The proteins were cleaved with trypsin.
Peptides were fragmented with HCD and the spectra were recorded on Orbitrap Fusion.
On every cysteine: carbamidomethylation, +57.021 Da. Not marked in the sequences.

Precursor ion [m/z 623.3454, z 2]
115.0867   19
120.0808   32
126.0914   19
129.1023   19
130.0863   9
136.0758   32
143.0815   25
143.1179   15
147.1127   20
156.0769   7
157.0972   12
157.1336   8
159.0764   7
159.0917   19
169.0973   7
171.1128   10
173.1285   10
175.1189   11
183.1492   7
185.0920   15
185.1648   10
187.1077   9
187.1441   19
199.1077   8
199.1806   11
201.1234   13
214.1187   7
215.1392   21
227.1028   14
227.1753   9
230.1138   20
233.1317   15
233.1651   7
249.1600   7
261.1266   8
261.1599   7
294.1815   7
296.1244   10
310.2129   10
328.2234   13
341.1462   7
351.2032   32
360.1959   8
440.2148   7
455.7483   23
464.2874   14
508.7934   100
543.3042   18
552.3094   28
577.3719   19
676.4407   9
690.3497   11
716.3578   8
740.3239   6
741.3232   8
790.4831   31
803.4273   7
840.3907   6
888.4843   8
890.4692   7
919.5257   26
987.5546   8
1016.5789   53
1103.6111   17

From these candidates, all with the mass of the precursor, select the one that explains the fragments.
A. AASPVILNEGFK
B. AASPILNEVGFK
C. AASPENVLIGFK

Option: C; peptide: AASPENVLIGFK.

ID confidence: 0.99
Interpreted peaks: 115.0867 is a2 | 120.0808 is immonium F | 129.1023 is y1-H2O | 130.0863 is y1-NH3 | 143.0815 is b2 | 143.1179 is int. IG-CO | 147.1127 is y1 | 157.0972 is int. SP-CO | 159.0764 is int. AS | 171.1128 is int. IG | 185.0920 is int. SP | 199.1077 is int. PE-CO | 199.1806 is int. LI-CO | 214.1187 is int. NV | 227.1028 is int. PE | 227.1753 is int. LI | 230.1138 is b3 | 294.1815 is y2 | 341.1462 is int. PEN | 351.2032 is y3 | 440.2148 is int. PENV | 464.2874 is y4 | 508.7934 is y9²⁺ | 543.3042 is y10-H2O²⁺ | 552.3094 is y10²⁺ | 577.3719 is y5 | 676.4407 is y6 | 790.4831 is y7 | 919.5257 is y8 | 1016.5789 is y9 | 1103.6111 is y10